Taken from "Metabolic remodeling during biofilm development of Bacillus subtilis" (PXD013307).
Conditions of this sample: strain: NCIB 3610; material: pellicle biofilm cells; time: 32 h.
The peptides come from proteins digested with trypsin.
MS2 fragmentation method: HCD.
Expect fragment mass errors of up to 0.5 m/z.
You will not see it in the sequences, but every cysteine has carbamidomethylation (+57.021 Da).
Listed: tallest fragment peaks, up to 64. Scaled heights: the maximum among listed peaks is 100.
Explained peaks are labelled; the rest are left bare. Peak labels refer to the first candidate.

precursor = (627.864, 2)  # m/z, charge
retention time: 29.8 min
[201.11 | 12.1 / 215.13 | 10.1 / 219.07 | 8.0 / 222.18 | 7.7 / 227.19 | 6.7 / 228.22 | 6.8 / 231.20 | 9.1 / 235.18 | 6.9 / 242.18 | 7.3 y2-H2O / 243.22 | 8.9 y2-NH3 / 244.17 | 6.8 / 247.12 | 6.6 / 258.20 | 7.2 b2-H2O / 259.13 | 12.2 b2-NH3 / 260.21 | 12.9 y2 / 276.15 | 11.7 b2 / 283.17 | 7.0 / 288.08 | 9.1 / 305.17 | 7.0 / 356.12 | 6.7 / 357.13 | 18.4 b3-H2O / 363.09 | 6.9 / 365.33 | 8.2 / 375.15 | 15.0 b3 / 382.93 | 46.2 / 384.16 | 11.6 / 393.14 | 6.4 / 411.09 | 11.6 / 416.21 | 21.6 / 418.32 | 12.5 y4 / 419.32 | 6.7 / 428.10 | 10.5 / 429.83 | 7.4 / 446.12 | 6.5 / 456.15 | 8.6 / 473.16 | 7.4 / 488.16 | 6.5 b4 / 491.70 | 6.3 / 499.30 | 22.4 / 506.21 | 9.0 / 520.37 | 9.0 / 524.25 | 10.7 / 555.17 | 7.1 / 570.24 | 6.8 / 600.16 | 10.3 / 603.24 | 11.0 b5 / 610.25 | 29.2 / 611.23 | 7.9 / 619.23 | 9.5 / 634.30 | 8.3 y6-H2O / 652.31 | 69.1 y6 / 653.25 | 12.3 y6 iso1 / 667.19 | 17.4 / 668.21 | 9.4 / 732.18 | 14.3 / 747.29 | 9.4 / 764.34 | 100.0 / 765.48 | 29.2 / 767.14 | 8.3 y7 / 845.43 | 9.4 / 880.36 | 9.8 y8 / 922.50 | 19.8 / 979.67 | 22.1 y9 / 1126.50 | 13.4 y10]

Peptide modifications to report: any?
None.

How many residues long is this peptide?
Peptide length = 11 residues.

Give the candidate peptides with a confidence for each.
KFVIDPHGTLK
Match confidence: confident

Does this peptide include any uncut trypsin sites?
The missed-cleavage count is 1, with no cut after K1.

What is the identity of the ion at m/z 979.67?
What appears at m/z 979.67 is y9, namely the last 9 residues (VIDPHGTLK), charge 1+.